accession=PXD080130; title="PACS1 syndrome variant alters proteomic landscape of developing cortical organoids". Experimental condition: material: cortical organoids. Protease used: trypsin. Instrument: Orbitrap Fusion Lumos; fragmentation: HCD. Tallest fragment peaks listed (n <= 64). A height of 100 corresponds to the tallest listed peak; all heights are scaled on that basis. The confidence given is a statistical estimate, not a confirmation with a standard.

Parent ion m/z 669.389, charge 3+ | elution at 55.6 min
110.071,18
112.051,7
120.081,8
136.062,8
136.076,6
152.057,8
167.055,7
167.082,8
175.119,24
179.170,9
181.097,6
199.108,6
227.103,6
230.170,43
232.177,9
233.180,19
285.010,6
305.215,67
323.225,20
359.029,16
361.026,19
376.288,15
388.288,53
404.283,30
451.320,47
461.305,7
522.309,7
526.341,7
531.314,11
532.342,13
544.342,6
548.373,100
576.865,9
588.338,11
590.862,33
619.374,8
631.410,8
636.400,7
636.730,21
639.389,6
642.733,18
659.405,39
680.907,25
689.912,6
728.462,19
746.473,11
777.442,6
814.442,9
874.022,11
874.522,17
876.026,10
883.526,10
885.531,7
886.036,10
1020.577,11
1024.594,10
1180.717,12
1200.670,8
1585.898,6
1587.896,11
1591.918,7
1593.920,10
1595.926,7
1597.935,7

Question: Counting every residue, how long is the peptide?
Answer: Number of residues: 9.

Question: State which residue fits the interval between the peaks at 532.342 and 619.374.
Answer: Difference 87.032, in line with serine (S) (residue mass 87.032).

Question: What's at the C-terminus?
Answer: K, that is, lysine.

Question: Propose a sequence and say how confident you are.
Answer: [TMTpro]-VQSK[TMTpro]EPT[Phospho]PK[TMTpro], almost certain, 99%

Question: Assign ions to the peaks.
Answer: y2 at 548.373; whole tag at 305.215; y1 at 451.320; internal-K[TMTpro]EP at 659.405; b5++ at 590.862; b1 at 404.283; b7-H3PO4++ at 680.907; p-H3PO4+++ at 636.730; y4-H3PO4 at 728.462; a1 at 376.288; b2 at 532.342; b5 at 1180.717; y3-H3PO4 at 631.410; b3 at 619.374; b4++ at 526.341; internal-QSK[TMTpro]E at 777.442; b6++ at 639.389

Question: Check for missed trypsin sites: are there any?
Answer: 1 missed: after K4.

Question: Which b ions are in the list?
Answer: b1, b2, b3, b4, b5 and b6.

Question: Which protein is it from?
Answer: KICSTOR complex protein SZT2 (SZT2, Q5T011), residues 697 to 705.

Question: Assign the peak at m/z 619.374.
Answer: m/z 619.374 = b3; the first 3 residues (VQS), charge 1+.